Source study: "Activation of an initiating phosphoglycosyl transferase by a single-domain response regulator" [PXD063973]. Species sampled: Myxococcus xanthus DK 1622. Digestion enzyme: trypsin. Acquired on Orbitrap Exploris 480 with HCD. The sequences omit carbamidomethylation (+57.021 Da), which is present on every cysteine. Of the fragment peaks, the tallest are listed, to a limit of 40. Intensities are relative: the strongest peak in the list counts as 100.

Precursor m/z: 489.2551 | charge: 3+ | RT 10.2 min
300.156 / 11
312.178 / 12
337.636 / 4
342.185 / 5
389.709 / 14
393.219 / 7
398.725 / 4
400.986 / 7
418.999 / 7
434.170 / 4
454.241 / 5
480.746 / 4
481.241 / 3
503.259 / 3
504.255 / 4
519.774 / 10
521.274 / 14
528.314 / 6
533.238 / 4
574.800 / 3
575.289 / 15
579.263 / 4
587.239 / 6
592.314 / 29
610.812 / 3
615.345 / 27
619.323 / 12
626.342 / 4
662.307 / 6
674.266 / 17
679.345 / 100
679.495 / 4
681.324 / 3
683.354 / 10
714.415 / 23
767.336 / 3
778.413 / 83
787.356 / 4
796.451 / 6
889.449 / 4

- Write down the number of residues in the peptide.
  Its length is 13 residues.

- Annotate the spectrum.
  575.289 -> y10-NH3(2+), 619.323 -> y11(2+), 300.156 -> b3, 519.774 -> y9(2+), 683.354 -> y6, 796.451 -> y7, 454.241 -> y8-NH3(2+), 342.185 -> y6(2+), 626.342 -> y5, 398.725 -> y7(2+), 574.800 -> y10-H2O(2+), 610.812 -> y11-NH3(2+)

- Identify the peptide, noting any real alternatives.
  EVAQNQLGHQVSR
Conf.: 99%
Likely interfering peptide: KM(ox)MTATLSCDHR, charge 3, m/z 489.56; its peaks: 312.178 -> y2, 579.263 -> b5, 587.239 -> y4, 674.266 -> y5, 787.356 -> y6